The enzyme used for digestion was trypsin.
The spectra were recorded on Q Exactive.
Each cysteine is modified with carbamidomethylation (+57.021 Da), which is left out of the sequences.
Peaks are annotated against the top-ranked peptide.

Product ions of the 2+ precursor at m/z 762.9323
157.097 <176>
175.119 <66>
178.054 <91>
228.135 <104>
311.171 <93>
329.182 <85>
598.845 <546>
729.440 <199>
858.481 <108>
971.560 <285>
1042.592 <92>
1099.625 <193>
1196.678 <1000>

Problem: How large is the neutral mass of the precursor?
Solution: Evaluating 2 × (m/z − 1.00728) gives 1523.850 Da.

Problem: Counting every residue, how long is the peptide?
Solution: Length: 15 residues.

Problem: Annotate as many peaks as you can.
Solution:
mz,ion
175.119,y1
729.440,y6
858.481,y7
971.560,y8
1099.625,y10
1196.678,y11
598.845,y11^2+
157.097,b2
228.135,b3
329.182,b4
311.171,b4-18

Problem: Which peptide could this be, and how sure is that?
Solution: VGATPGALEAWLALR [99%]

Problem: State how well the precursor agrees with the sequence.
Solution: The mass error is +2.6 ppm, as the calculated m/z is 762.9303.

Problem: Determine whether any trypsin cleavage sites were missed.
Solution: No.